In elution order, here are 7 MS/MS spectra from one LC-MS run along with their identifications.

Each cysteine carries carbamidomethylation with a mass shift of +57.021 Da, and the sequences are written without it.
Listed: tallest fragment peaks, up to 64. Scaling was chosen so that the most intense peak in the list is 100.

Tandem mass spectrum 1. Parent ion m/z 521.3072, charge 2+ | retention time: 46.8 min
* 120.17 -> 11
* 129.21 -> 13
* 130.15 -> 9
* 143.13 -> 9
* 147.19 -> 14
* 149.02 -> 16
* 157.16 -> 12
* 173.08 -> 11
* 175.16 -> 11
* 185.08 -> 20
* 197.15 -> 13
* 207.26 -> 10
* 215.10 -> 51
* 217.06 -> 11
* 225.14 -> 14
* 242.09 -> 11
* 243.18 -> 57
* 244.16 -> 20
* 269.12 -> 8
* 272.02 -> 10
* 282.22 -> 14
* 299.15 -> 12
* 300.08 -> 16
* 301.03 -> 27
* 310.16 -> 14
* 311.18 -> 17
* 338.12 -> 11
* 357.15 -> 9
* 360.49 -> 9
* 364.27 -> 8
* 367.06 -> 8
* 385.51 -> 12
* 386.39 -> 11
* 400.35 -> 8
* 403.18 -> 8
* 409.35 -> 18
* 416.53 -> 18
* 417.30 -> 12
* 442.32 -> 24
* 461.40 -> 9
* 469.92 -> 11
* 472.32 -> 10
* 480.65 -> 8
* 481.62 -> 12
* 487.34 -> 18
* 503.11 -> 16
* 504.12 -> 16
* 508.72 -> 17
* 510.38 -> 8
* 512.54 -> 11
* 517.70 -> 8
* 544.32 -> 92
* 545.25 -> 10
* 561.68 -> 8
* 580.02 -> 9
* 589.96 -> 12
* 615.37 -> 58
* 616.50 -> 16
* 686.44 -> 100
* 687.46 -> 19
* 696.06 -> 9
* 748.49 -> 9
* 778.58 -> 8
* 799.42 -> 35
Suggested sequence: ELIAAGALQR
Probability correct: 0.99
Mods: none
Molecular formula: C45H80N14O14
Precursor mass error: +1.9 ppm
Peak annotations: 157.16 is y1-H2O, 175.16 is y1, 215.10 is a2, 225.14 is b2-H2O, 243.18 is b2, 400.35 is y8++, 409.35 is b4-H2O, 487.34 is y4, 512.54 is prec-H2O++, 544.32 is y5, 545.25 is y5 isotope, 615.37 is y6, 616.50 is y6 isotope, 686.44 is y7, 687.46 is y7 isotope, 799.42 is y8

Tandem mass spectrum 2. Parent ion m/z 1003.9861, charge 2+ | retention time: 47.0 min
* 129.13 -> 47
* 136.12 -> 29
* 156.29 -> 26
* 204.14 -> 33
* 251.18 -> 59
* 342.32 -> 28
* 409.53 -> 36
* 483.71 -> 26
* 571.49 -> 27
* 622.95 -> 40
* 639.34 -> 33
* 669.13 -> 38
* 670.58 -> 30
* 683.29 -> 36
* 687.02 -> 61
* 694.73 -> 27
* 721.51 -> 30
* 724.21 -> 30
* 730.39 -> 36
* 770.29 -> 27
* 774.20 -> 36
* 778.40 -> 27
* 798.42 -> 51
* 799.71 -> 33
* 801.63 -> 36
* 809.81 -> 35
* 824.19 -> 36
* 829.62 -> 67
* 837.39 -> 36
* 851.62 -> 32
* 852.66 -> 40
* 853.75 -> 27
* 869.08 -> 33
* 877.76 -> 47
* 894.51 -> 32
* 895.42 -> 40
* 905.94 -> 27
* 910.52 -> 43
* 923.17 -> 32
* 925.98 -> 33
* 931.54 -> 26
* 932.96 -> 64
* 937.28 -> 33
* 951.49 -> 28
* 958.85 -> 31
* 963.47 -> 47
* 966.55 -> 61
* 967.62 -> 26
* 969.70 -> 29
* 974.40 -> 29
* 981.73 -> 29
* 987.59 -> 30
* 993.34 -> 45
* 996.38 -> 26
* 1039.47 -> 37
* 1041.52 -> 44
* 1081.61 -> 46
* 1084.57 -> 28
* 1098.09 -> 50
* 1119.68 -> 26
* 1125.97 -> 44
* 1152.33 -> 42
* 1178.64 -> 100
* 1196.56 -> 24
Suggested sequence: LHGFQFVPDPQAEGHEAK
Probability correct: 0.90
Mods: none
Molecular formula: C91H131N25O27
Precursor mass error: -3.5 ppm
Peak annotations: 129.13 is y1-H2O, 251.18 is b2, 483.71 is y9++, 639.34 is y12++, 730.39 is b6, 829.62 is b7, 966.55 is y9, 967.62 is y9 isotope, 1041.52 is b9, 1081.61 is y10, 1178.64 is y11

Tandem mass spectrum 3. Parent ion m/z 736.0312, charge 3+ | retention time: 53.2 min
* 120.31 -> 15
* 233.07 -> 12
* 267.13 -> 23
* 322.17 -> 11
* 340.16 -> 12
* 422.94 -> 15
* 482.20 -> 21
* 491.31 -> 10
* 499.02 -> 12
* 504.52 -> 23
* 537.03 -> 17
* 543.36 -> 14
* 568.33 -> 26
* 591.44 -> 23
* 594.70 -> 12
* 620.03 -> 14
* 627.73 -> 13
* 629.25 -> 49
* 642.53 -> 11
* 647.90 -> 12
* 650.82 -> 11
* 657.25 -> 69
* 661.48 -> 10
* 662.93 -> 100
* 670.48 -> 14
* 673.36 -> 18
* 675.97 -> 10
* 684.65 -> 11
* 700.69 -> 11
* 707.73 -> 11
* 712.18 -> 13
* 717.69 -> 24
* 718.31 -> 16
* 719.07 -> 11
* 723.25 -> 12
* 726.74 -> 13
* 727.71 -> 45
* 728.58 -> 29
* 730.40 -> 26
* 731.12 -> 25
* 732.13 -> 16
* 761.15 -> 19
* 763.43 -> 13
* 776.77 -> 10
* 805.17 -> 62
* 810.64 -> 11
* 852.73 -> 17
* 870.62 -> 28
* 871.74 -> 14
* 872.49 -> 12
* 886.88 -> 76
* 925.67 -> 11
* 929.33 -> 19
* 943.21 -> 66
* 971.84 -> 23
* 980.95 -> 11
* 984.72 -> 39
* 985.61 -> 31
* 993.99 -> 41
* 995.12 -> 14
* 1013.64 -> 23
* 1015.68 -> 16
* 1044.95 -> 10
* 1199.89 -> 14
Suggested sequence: RIATVEAEHQAMRDYITMA
Probability correct: 0.90
Mods: none
Molecular formula: C93H152N28O30S2
Precursor mass error: +2.1 ppm
Peak annotations: 322.17 is y3, 504.52 is b9++, 568.33 is b10++, 591.44 is y10-H2O++ or b15+++, 629.25 is b16+++, 662.93 is b17+++, 670.48 is b6, 730.40 is prec-H2O+++, 805.17 is b14++, 870.62 is b8, 871.74 is b8 isotope, 886.88 is b15++, 943.21 is b16++, 984.72 is b17-H2O++, 993.99 is b17++

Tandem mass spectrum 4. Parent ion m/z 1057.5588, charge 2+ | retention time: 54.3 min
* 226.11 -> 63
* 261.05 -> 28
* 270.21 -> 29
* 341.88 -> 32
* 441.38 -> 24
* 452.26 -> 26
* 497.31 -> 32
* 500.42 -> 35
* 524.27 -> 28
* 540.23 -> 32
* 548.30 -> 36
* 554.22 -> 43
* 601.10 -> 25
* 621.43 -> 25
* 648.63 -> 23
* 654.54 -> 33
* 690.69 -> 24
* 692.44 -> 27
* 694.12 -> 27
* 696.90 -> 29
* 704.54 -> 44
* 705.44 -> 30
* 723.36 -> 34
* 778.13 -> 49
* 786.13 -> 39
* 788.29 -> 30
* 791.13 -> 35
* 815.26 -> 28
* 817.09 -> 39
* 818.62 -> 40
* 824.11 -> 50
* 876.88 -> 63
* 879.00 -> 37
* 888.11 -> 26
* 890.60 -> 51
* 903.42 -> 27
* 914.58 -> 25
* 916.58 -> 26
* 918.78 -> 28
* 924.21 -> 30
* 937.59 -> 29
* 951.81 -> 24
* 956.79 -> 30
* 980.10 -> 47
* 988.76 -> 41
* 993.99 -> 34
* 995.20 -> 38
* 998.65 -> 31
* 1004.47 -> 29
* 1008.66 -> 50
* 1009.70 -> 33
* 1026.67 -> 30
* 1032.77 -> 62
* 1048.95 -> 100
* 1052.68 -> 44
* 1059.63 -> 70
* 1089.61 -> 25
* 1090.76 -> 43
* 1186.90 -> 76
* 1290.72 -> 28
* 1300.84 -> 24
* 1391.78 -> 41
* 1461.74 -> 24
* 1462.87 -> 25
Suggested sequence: VGLAQAIATAEGKAEGEEKGGK
Probability correct: 0.90
Mods: none
Molecular formula: C89H152N26O33
Precursor mass error: +0.7 ppm
Peak annotations: 261.05 is y3, 270.21 is b3, 441.38 is a5, 452.26 is b5-NH3, 540.23 is b6, 704.54 is y7, 788.29 is y16++, 1032.77 is y10, 1048.95 is prec-H2O++, 1089.61 is y11, 1461.74 is y15, 1462.87 is y15 isotope

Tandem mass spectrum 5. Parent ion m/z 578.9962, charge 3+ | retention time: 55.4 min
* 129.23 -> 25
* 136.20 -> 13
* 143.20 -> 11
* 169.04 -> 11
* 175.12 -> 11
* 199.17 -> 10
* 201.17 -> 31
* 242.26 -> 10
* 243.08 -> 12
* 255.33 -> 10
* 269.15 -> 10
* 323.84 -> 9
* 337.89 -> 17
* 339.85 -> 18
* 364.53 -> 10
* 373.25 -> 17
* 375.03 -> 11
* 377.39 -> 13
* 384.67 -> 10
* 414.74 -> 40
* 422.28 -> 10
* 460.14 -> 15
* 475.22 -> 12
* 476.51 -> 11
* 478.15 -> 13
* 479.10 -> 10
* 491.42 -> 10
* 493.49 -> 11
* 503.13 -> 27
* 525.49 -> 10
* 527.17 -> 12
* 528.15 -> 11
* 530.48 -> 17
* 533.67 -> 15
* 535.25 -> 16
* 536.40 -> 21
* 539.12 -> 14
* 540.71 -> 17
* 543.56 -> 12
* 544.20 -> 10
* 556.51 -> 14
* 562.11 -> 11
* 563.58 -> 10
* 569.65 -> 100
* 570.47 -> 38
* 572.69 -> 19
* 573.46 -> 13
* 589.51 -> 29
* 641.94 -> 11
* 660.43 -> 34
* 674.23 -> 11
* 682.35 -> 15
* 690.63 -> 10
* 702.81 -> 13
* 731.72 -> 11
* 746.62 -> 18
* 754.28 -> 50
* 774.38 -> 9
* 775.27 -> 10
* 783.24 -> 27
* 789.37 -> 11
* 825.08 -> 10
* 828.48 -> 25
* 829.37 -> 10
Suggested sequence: DLPKDLPKPAALVSDR
Probability correct: 0.99
Mods: none
Molecular formula: C77H131N21O24
Precursor mass error: -0.5 ppm
Peak annotations: 175.12 is y1, 201.17 is a2, 414.74 is y8++, 503.13 is b9++ or y14+++, 569.65 is b5, 570.47 is b5 isotope, 589.51 is y5, 660.43 is y6, 682.35 is b6, 754.28 is y14++, 828.48 is y8, 829.37 is y8 isotope

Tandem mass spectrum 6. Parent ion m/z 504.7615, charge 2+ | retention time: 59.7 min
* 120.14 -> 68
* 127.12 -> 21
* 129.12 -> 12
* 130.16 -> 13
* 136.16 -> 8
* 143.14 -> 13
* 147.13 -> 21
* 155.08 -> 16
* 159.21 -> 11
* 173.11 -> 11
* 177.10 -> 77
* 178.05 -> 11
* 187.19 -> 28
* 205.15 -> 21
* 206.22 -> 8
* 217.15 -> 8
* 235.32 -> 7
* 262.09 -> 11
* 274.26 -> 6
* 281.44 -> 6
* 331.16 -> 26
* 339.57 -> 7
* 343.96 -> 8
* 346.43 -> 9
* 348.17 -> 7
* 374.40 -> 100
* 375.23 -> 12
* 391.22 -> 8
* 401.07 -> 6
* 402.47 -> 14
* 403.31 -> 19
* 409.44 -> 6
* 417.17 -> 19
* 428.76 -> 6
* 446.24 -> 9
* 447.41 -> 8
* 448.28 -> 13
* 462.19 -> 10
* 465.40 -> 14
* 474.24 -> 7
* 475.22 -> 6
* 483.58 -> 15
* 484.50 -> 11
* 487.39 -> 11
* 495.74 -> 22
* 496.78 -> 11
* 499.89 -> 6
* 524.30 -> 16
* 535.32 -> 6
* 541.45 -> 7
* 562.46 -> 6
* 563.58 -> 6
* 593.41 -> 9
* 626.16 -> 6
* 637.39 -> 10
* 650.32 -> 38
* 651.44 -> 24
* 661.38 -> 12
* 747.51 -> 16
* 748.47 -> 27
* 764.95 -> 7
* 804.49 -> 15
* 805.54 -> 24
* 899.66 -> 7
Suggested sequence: GFGPGFDALK
Probability correct: 0.99
Mods: none
Molecular formula: C48H69N11O13
Precursor mass error: +0.8 ppm
Peak annotations: 120.14 is immonium F, 129.12 is y1-H2O, 130.16 is y1-NH3, 147.13 is y1, 177.10 is a2, 187.19 is b2-H2O, 205.15 is b2, 262.09 is b3, 331.16 is a4 or y3, 374.40 is y7++, 446.24 is y4, 495.74 is prec-H2O++, 535.32 is a6, 593.41 is y5, 650.32 is y6, 747.51 is y7, 804.49 is y8

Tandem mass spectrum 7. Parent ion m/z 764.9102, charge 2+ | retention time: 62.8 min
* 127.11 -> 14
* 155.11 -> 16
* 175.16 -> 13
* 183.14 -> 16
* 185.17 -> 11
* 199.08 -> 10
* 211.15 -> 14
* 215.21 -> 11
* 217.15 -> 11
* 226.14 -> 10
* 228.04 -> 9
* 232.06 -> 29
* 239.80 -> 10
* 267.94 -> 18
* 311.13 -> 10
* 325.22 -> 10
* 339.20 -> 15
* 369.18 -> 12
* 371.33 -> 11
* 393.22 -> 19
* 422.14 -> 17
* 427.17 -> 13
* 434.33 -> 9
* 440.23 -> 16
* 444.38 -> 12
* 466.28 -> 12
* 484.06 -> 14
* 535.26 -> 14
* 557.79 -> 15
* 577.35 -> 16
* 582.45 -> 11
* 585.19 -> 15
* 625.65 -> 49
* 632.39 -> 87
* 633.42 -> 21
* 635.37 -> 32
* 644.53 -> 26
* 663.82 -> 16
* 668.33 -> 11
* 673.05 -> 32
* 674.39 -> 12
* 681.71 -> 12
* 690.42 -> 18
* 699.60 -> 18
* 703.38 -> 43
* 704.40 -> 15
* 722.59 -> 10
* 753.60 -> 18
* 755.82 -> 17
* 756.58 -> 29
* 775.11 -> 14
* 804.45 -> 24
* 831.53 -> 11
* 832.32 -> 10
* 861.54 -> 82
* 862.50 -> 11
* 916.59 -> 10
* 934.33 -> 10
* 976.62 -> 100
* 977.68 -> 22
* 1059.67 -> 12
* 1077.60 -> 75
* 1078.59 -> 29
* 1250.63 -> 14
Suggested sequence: LAGPLTDGTAPAAAFR
Probability correct: 0.99
Mods: none
Molecular formula: C68H109N19O21
Precursor mass error: +0.9 ppm
Peak annotations: 175.16 is y1, 185.17 is b2, 339.20 is b4, 393.22 is y3, 434.33 is b5-H2O, 535.26 is y5 or b6-H2O, 632.39 is y6, 633.42 is y6 isotope, 635.37 is y13-H2O++, 644.53 is y13++, 668.33 is b7, 673.05 is y14++, 703.38 is y7, 704.40 is y7 isotope, 755.82 is prec-H2O++, 804.45 is y8, 861.54 is y9, 862.50 is y9 isotope, 976.62 is y10, 977.68 is y10 isotope, 1077.60 is y11, 1078.59 is y11 isotope

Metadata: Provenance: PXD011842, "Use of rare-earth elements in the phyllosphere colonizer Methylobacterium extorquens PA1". The sample was obtained from Methylorubrum extorquens PA1. Experimental condition: strain: PA1; material: bacterial cells; setting: in planta (Arabidopsis thaliana phyllosphere). The digesting enzyme was trypsin. Instrument: Orbitrap Fusion; fragmentation: HCD. Low-resolution MS/MS; allow 0.5 m/z on fragment masses.